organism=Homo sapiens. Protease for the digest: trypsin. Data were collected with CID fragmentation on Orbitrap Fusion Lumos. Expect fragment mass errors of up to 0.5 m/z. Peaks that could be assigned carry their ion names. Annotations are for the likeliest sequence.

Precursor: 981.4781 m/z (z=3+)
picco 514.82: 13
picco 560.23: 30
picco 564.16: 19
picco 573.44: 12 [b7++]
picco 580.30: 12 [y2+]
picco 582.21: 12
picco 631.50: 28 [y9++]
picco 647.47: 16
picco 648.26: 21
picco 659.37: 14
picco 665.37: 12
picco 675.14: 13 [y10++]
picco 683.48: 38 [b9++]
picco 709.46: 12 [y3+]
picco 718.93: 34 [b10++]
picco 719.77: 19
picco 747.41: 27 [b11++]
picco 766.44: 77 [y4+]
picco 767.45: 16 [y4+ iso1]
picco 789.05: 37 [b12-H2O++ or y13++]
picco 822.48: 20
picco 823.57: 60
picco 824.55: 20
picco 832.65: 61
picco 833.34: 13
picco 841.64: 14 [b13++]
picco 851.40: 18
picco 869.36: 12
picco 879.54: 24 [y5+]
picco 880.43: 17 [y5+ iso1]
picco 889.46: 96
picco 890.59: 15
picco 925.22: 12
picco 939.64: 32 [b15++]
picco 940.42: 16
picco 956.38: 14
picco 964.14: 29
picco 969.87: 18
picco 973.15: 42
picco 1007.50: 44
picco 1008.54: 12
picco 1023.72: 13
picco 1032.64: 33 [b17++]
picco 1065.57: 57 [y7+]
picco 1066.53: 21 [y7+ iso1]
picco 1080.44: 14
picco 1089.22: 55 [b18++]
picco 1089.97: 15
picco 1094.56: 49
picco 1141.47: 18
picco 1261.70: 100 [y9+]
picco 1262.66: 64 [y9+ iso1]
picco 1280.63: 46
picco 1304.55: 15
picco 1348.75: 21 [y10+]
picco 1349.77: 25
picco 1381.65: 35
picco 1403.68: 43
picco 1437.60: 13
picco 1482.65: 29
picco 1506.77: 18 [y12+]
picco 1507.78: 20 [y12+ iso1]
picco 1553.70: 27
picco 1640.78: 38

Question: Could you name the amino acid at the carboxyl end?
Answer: The residue is lysine (K).

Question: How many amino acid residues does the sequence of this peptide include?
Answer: 22 residues long.

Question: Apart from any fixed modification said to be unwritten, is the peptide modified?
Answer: Yes; a TMTpro tag on the N-terminus, methylthio (MMTS) blocking on C8 and a TMTpro tag on K22.

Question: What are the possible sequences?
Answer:
1. (tmtpro)-EMEHNTVC(mmts)AAGTSPVGEIGEEK(tmtpro) [99%]

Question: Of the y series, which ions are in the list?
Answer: y2, y3, y4, y5, y7, y9, y10 and y12.

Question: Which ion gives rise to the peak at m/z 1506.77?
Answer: The ion observed at m/z 1506.77 is y12+. It represents the last 12 residues (GTSPVGEIGEEK), charge 1+.